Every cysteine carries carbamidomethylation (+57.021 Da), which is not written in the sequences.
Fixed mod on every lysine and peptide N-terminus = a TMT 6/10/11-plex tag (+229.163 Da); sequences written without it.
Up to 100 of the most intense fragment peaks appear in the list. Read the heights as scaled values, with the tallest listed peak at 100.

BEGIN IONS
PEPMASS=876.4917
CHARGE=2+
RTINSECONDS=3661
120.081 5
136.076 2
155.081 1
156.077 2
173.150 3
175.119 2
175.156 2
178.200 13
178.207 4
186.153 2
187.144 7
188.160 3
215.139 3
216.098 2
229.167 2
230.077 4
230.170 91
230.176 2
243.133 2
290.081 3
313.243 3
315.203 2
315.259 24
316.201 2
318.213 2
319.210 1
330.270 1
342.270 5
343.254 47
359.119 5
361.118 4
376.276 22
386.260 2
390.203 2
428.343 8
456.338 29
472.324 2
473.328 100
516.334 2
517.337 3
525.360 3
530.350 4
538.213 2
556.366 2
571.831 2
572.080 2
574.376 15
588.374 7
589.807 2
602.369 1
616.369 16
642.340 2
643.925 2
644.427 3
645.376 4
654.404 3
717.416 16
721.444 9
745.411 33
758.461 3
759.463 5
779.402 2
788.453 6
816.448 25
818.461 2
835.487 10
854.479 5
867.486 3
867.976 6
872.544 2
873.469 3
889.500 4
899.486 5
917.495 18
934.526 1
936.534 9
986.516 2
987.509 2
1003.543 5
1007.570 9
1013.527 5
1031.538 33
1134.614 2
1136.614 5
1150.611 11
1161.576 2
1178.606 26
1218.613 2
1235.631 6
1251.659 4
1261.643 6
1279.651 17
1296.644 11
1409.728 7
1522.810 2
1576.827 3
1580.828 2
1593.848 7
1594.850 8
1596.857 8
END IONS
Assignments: y1 +K at 376.276, y2 +P at 473.328, y3 +T at 574.376, y4 +F at 721.444, y5 +N at 835.487, y6 +T at 936.534, y7 +A at 1007.570, y8 +E at 1136.614, y9 +C at 1296.644, y10 +I at 1409.728, b1 +L at 343.254, b2 +I at 456.338, b3 +C at 616.369, b4 +E at 745.411, b5 +A at 816.448, b6 +T at 917.495, b7 +N at 1031.538, b8 +F at 1178.606, b9 +T at 1279.651, y3-18 at 556.366, y5-17 at 818.461, b6-18 at 899.486, b7-18 at 1013.527, b8-17 at 1161.576, b9-18 at 1261.643, a1 at 315.259, a2 at 428.343, a3 at 588.374, a4 at 717.416, a5 at 788.453, a6 at 889.500, a7 at 1003.543, a8 at 1150.611, a9 at 1251.659, parent-18^2 at 867.486, parent-17^2 at 867.976, internal TN at 216.098, internal CE at 290.081, internal CEA at 361.118, imm F at 120.081, whole tag at 230.170
Interpretation: LICEATNFTPK
Probability correct: 99%
Mods: only the fixed ones
Molecular formula: C73[13C]8H132N16[15N]2O22S
Mass error: -0.3 ppm
Intensity explained: 79%
Backbone bonds with an ion: 10 of 10
From protein: Immunoglobulin heavy constant mu (Ighm, P01872)
Organism: Mus musculus
Observed mass: 1750.969 Da
Stretches of unproven order: none

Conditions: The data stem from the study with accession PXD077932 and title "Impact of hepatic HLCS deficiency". The material is from Mus musculus. Sample conditions: run type: fraction series; material: liver; genotype: Hlcs floxed; time: 24 h fasted; tmt mix: eGFP-injected control and iCre-injected Hlcs liver knockout; fraction: 10. Digestion of the proteins employed trypsin. Acquisition details: instrument Orbitrap Fusion Lumos, fragmentation HCD.